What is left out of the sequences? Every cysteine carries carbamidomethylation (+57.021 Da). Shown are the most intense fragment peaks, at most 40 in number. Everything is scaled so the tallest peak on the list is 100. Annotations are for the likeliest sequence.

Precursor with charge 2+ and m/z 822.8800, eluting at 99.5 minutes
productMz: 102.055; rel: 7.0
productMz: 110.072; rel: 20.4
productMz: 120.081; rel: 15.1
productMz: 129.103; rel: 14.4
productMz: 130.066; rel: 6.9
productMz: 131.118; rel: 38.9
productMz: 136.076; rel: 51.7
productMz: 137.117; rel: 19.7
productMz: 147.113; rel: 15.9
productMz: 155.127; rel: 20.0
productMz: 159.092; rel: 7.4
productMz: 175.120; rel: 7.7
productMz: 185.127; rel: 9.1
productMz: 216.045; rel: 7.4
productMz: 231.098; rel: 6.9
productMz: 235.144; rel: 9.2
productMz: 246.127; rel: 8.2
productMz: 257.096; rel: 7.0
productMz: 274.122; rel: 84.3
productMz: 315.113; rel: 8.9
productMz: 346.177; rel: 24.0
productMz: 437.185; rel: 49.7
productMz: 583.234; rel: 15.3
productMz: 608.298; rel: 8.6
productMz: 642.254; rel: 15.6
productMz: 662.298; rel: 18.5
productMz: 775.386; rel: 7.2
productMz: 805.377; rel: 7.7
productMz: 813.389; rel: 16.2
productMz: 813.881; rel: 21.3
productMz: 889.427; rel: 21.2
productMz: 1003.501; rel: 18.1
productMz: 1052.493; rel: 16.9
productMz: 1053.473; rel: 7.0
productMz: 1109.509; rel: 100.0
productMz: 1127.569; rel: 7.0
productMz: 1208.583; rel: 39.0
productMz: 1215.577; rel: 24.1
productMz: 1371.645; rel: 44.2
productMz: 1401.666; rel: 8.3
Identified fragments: y1 +K at 147.113, y5 at 662.298, y6 +I at 775.386, y7 +N at 889.427, y8 +Y at 1052.493, y9 +G at 1109.509, y10 +V at 1208.583, y11 +Y at 1371.645, b2 +LC at 274.122, b3 +Y at 437.185, y1-H2O at 129.103, a2 at 246.127, precursor-H2O++ at 813.881, imm. E at 102.055, imm. Y at 136.076
Interpretation: LCYVGYNIEQEQ[+0.9840]K
How sure: 0.55
Lower-ranked matches: LCYVGYNIEQ[+0.9840]EQK [0.35]
The doubt is over which residue is modified.
Species: Homo sapiens
Observed mass: 1643.745 Da

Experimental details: The sample analysed here came from Homo sapiens. The sample was digested using trypsin. These are HCD spectra.